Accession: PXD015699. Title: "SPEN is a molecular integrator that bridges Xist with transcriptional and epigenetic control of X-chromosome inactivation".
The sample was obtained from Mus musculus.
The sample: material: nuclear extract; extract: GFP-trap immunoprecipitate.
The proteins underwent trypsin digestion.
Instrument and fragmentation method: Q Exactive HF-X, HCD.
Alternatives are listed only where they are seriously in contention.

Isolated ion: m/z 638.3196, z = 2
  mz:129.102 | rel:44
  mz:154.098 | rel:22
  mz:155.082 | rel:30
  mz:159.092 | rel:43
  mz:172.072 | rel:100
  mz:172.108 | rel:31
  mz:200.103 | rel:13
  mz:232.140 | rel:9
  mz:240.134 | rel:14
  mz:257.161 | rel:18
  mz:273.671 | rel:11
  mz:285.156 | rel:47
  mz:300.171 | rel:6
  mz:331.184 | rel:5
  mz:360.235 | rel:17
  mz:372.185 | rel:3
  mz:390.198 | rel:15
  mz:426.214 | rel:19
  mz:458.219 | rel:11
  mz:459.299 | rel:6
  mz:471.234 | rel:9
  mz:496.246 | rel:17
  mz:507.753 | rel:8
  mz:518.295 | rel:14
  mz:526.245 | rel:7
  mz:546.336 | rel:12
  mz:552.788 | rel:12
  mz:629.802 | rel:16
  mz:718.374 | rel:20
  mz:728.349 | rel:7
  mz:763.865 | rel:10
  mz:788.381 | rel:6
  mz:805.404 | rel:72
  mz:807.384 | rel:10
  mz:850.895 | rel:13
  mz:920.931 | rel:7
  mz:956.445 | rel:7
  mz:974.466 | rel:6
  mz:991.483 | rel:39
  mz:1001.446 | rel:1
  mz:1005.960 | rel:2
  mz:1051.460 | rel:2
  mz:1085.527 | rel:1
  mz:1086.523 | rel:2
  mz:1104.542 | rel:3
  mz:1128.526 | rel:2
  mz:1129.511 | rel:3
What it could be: {"GNLWSAEKNEK": "99%"}
PTMs: none | Elemental formula: C55H86N16O19 | Mass error: -0.7 ppm | Explained intensity: 63% | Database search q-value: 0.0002 | Organism: Mus musculus | Precursor neutral mass: 1274.625 Da | Order not shown by the fragments: G1-N2, A6-E7, N9-K11
Annotated peaks:
m/z 129.102: y1-H2O
m/z 159.092: immonium W
m/z 172.072: b2
m/z 257.161: a3
m/z 285.156: b3
m/z 300.171: internal LW
m/z 372.185: y3-H2O
m/z 390.198: y3
m/z 471.234: b4
m/z 496.246: y8 2+
m/z 518.295: y4
m/z 552.788: y9 2+
m/z 629.802: prec-NH3 2+
m/z 718.374: y6
m/z 788.381: y7-NH3
m/z 805.404: y7
m/z 974.466: y8-NH3
m/z 991.483: y8